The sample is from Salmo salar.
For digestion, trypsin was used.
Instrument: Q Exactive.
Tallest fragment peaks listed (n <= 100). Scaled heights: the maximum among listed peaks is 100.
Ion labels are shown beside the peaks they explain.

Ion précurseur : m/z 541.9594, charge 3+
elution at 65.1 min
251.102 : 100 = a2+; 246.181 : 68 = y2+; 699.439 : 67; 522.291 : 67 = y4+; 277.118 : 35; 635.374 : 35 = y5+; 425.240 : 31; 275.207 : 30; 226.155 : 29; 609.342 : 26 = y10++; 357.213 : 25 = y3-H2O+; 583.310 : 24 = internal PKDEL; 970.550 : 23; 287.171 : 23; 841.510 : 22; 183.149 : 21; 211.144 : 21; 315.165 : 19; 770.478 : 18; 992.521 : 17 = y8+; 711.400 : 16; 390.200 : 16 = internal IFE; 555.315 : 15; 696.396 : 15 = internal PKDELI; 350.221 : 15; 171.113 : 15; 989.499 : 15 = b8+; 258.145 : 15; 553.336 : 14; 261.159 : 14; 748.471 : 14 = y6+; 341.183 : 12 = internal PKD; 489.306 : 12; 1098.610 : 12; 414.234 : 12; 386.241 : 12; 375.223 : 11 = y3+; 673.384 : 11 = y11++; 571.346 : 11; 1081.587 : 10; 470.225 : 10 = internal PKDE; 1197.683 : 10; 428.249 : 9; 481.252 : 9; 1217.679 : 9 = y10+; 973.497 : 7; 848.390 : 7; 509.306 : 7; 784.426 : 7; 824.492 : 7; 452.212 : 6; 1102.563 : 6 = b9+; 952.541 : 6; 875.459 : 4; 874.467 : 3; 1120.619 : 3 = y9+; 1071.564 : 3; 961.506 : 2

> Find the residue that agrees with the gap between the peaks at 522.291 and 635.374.
They sit 113.083 apart, and that matches leucine or isoleucine (L/I) (residue mass 113.084).

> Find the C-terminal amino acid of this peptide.
K, lysine.

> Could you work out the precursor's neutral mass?
1622.856 Da, obtained as 3 × (m/z − 1.00728).

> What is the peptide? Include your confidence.
* DYKPKDELIFEVK (confidence 0.99)

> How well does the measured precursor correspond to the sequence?
Calculation gives m/z 541.9591, hence an error of +0.5 ppm.